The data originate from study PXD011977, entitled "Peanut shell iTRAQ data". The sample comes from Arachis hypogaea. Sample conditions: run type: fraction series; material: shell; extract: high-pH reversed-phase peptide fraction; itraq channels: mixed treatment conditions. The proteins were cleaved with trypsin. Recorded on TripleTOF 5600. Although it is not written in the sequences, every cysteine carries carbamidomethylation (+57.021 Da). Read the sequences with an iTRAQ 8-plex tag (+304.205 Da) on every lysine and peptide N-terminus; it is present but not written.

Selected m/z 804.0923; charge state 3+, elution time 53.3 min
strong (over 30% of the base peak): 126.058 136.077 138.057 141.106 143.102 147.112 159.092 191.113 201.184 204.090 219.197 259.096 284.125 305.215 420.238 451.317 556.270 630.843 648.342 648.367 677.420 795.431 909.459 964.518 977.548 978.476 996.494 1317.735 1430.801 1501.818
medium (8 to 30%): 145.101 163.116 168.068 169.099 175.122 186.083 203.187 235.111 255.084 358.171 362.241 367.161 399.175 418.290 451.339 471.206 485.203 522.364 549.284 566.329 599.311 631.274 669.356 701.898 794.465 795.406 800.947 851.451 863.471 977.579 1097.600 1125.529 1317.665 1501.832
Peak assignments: [(451.317, "y1"), (677.420, "y3"), (1501.818, "y9"), (420.238, "b1"), (549.284, "b2"), (648.342, "b3"), (795.431, "b4"), (909.459, "b5"), (996.494, "b6"), (978.476, "b6-H2O"), (1125.529, "b7-H2O"), (136.077, "immonium Y"), (159.092, "immonium W"), (305.215, "cleaved tag")]
Putative peptide: DEVFNSFYQLWPEK [0.99]
PTMs: only the fixed ones | Calculated mass: 2409.2466 Da | Mass error: +3.5 ppm | Matched intensity: 30%